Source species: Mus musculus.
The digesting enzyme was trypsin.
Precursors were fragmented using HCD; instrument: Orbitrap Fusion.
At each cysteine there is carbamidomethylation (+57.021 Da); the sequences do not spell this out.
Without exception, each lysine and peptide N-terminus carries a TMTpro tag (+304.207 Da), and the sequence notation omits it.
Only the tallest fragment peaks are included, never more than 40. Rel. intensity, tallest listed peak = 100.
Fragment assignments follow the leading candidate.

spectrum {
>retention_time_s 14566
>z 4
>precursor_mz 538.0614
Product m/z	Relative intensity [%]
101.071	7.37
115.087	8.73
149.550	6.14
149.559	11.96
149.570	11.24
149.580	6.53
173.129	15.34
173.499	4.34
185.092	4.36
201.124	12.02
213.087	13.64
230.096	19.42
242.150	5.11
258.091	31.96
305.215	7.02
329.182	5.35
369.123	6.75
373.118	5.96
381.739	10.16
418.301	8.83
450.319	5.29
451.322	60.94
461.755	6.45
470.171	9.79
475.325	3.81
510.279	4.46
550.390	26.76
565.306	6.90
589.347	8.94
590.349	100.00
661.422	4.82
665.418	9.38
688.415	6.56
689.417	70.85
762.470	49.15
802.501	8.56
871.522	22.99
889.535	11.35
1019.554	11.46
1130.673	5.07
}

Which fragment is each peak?
y1 +K 451.322, y2 +V 550.390, y3 +D 665.418, y4 +P 762.470, y4++ 381.739, y5++ +C 461.755, y6 +P 1019.554, y6++ 510.279, b1 +L 418.301, b2 +G 475.325, b3 +D 590.349, b4 +V 689.417, b5 +I 802.501, b6 +S 889.535, b8 +IQ 1130.673, y7-H2O++ 565.306, b6-H2O 871.522, a4 661.422, internal-IS-CO 173.129, internal-PD-CO 185.092, internal-IS 201.124, internal-PD 213.087, internal-PC-CO 230.096, internal-IQ 242.150, internal-PC 258.091, internal-SIQ 329.182, internal-CPD 373.118, internal-PCPD 470.171, Q immonium 101.071, intact tag 305.215

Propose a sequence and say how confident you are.
LGDVISIQPCPDVK
How sure: 0.99

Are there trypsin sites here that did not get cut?
No missed cleavages.

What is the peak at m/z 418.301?
The peak at m/z 418.301 comes from b1, that is, the first residue (L), charge 1+.